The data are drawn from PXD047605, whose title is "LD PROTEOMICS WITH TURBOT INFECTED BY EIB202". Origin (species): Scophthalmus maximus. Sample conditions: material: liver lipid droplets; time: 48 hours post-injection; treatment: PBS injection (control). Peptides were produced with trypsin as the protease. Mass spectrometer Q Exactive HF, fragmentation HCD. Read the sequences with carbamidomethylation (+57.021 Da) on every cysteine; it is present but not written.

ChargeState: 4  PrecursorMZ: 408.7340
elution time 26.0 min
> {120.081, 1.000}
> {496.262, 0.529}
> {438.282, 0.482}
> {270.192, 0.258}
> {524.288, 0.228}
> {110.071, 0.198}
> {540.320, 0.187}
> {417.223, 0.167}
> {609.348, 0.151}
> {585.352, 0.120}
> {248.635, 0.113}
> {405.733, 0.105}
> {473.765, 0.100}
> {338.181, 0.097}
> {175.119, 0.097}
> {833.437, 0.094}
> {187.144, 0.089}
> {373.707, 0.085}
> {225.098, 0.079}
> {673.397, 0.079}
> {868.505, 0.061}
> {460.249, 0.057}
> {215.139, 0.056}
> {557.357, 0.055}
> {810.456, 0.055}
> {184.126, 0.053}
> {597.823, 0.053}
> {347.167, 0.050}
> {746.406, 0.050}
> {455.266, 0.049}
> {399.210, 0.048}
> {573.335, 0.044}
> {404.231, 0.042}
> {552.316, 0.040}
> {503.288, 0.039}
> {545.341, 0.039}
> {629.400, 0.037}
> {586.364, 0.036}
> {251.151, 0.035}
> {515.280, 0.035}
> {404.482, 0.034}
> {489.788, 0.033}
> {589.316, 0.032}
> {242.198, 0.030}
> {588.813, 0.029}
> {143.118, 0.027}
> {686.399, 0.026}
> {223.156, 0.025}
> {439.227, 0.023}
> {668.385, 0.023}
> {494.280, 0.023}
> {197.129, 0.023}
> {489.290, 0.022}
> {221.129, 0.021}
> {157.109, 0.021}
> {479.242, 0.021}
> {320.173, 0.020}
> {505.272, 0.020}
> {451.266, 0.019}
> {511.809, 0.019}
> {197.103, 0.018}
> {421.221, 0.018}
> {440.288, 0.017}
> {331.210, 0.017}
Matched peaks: 175.119: y1 +R, 399.210: y3 +SH, 496.262: y4 +P, 248.635: y4++, 609.348: y5 +L, 746.406: y6 +H, 373.707: y6++, 833.437: y7 +S, 417.223: y7++, 473.765: y8++ +L, 524.288: y9++ +T, 597.823: y10++ +F, 270.192: b2 +RL, 184.126: b3++ +P, 438.282: b4 +A, 585.352: b5 +F, 686.399: b6 +T, 157.109: y1-H2O, 515.280: y9-H2O++, 588.813: y10-H2O++, 668.385: b6-H2O, 868.505: b8-H2O, 503.288: b9-H2O++, 242.198: a2, 557.357: a5, 404.231: parent-H2O++++, 187.144: int. TL-CO, 197.103: int. SH-CO, 197.129: int. TL-H2O, 215.139: int. TL, 223.156: int. HL-CO, 225.098: int. SH, 251.151: int. HL, 320.173: int. LSH-H2O, 338.181: int. LSH, 439.227: int. TLSH, 451.266: int. LSHL, 110.071: immonium H, 120.081: immonium F, 404.482: parent-H2O++++ isotope, 589.316: y10-H2O++ isotope
Proposed peptides: {"RLPAFTLSHLPSHR": "near certain, 99%"}
PTMs: none
Formula: C74H118N24O18
Calculated mass: 1630.9056 Da
Precursor error: +0.8 ppm
Matched intensity: 82%
Bond coverage: 11 of 13
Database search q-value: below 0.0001
Apparently also in the isolation window: FGIVHQTLGVR (3+), giving 331.210: y3, 545.341: y5, 673.397: y6, 810.456: y7